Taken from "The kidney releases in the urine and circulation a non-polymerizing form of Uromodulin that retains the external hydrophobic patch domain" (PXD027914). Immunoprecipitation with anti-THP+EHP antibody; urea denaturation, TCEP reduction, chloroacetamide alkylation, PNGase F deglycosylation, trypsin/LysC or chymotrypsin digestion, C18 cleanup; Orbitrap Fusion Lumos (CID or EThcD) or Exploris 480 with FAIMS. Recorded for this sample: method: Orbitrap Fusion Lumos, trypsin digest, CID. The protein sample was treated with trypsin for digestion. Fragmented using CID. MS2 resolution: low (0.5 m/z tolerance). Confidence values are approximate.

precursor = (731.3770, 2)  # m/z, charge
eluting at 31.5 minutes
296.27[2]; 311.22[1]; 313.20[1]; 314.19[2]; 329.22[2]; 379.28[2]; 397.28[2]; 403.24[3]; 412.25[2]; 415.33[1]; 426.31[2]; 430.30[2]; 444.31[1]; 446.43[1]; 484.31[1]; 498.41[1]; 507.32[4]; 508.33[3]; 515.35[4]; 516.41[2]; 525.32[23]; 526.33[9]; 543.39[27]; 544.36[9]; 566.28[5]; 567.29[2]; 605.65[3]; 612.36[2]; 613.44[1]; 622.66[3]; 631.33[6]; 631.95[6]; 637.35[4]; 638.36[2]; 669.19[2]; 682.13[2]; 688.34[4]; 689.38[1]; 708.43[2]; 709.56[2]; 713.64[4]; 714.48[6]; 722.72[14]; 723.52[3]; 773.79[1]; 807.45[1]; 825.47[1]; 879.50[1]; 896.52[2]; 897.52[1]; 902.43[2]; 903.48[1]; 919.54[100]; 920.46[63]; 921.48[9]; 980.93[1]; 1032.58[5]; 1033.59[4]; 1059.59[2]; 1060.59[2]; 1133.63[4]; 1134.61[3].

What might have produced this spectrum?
{"VTQTLPNAAYNNR": "99%"}

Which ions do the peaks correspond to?
y3 403.24; b4 430.30; a5 515.35; b5-H2O 525.32; b5 543.39; b5 13C 544.36; y4 566.28; y4 13C 567.29; a6 612.36; y11 2+ 631.33; y5 637.35; y5 13C 638.36; prec-H2O 2+ 722.72; y8 919.54; y8 13C 920.46; y9 1032.58; y9 13C 1033.59; y10 1133.63; y10 13C 1134.61

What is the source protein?
Olfactomedin-4 (OLFM4, Q6UX06), residues 360 to 372.

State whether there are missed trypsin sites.
No site was missed.

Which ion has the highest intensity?
The m/z 919.54 peak is y8, meaning the last 8 residues (PNAAYNNR), charge 1+.

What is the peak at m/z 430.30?
You are looking at b4 at m/z 430.30, which corresponds to the first 4 residues (VTQT), charge 1+.